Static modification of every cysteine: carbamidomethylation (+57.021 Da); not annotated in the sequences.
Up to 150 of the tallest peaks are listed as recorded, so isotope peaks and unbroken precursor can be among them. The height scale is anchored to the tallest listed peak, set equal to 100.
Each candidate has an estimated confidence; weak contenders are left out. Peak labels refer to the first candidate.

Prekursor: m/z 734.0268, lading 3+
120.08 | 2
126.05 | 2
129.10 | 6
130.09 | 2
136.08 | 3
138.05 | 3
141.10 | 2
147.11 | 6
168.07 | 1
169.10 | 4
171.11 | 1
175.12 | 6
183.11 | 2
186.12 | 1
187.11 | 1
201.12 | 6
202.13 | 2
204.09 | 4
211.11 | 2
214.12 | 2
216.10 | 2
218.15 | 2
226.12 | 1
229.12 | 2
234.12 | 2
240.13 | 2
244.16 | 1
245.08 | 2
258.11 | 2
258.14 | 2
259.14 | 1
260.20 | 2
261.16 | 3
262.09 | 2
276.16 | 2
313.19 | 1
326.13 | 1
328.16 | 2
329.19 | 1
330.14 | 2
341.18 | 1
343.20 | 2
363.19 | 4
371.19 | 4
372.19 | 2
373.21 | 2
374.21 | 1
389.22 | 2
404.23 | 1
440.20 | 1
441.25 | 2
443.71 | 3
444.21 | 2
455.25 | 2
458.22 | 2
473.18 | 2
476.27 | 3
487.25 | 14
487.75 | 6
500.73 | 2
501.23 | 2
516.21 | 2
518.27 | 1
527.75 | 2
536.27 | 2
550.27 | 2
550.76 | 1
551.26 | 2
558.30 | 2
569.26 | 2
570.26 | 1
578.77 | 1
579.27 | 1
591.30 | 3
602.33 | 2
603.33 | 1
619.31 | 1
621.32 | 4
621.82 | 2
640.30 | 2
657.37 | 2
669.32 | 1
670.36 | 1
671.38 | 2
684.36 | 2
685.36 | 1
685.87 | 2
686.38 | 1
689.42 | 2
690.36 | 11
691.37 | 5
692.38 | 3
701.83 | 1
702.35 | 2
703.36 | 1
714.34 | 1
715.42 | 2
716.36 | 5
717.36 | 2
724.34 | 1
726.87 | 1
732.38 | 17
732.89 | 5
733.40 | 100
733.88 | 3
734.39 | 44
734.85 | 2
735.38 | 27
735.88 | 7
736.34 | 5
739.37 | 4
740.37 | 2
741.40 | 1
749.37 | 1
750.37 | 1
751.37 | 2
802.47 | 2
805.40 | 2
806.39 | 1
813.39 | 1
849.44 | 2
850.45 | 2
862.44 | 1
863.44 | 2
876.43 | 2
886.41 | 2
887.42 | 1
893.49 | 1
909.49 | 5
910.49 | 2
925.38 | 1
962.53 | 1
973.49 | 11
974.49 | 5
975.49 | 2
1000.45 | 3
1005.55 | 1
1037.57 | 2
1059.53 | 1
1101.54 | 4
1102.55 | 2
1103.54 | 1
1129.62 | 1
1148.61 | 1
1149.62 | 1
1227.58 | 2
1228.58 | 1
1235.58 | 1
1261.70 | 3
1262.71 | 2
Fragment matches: y10++ 487.25, y10 973.49, y1 175.12, y10++ M+1 487.75, y10-CH4SO 909.49, y10 M+1 974.49, y12 1101.54, b8 739.37, b9++ 443.71, b10 1000.45, y10-CH4SO M+1 910.49, b10++ 500.73, b9 886.41, y12 M+1 1102.55, int(APA) 240.13, y10 M+2 975.49, b11++ 550.27, y8 805.40, b13 1227.58, b7 640.30, b6 569.26, b10++ M+1 501.23, b8 M+1 740.37, y9 876.43, b6-H2O 551.26, b9++ M+1 444.21, b13 M+1 1228.58, y7-CH4SO 670.36, b12++ 578.77, y8-CH4SO 741.40, int(GAP) 226.12, b11++ M+1 550.76, b6 M+1 570.26, y8 M+1 806.39, b12++ M+1 579.27
Hits:
1. SGSHTVAVM[Oxidation]NVGAPAAGM[Oxidation]NAAVR [99%]
Bond coverage: 11 of 22 | From protein: ATP-dependent 6-phosphofructokinase, muscle type (PFKM, P08237)

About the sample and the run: Species: Homo sapiens. The sample: strain: SUM159; material: cancer cells; resistance: MZ1-resistant; extract: total proteome. Proteins were subjected to digestion with trypsin. MS/MS fragmentation: HCD.